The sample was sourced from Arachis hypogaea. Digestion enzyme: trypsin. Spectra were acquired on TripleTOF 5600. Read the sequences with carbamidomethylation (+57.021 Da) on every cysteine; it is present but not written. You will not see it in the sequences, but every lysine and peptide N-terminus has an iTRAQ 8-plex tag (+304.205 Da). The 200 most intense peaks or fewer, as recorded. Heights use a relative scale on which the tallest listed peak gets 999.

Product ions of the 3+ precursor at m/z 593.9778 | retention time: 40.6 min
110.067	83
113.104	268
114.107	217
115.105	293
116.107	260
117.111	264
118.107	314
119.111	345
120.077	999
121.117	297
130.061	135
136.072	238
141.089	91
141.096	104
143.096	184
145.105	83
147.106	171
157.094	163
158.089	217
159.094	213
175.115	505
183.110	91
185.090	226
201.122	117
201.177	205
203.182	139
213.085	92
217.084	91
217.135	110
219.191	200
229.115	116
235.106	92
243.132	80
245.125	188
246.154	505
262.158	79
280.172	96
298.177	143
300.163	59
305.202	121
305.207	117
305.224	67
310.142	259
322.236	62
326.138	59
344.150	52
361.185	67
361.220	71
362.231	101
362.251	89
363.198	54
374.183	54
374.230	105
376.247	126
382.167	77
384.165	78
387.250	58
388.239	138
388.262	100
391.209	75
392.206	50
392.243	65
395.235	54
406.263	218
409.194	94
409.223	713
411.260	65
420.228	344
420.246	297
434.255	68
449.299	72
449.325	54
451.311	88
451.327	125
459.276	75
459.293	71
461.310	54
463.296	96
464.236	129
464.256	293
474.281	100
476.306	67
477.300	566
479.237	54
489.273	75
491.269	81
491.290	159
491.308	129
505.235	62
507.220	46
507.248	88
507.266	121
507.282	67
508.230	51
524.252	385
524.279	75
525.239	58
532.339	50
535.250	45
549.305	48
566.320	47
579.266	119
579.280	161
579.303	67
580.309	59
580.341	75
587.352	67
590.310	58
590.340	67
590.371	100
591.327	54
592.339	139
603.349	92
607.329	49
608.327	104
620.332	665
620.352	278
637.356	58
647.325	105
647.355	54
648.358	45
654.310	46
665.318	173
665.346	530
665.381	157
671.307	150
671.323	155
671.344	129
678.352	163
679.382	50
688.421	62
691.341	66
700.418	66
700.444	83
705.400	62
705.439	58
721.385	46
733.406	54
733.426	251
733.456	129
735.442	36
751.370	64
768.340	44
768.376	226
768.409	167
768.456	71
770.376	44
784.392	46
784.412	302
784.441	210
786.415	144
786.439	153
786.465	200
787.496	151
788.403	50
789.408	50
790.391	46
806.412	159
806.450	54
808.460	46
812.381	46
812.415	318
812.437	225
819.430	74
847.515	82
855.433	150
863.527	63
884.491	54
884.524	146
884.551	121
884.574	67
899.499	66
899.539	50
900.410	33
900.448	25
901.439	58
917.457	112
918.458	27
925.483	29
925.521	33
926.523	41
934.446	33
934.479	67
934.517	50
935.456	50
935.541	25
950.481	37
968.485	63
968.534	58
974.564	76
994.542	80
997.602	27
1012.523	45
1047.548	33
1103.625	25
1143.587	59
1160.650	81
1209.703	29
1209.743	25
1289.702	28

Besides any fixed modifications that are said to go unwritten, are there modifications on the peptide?
Yes, specifically deamidation on N10.

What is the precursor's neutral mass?
M = (m/z − 1.00728) × 3 = 1778.912 Da.

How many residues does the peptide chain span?
Length: 13 residues.

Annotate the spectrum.
262.16 is y2 +SR; 409.22 is y3 +F; 524.25 is y4 +N[Deamidated]; 671.31 is y5 +F; 768.38 is y6 +P; 968.49 is y8 +LS; 420.25 is b1 +D; 507.27 is b2 +S; 608.33 is b3 +T; 665.35 is b4 +G; 812.42 is b5 +F; 925.48 is b6 +L; 1012.52 is b7 +S; 245.13 is y2-NH3; 391.21 is y3-H2O; 507.22 is y4-NH3; 950.48 is y8-H2O; 489.27 is b2-H2O; 590.31 is b3-H2O; 647.33 is b4-H2O; 994.54 is b7-H2O; 392.24 is a1; 113.10 is reporter; 114.11 is reporter; 115.11 is reporter; 116.11 is reporter; 117.11 is reporter; 118.11 is reporter; 119.11 is reporter; 121.12 is reporter

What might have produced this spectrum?
DSTGFLSPFN[Deamidated]FSR [secure, 99%]

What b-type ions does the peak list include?
b1, b2, b3, b4, b5, b6 and b7.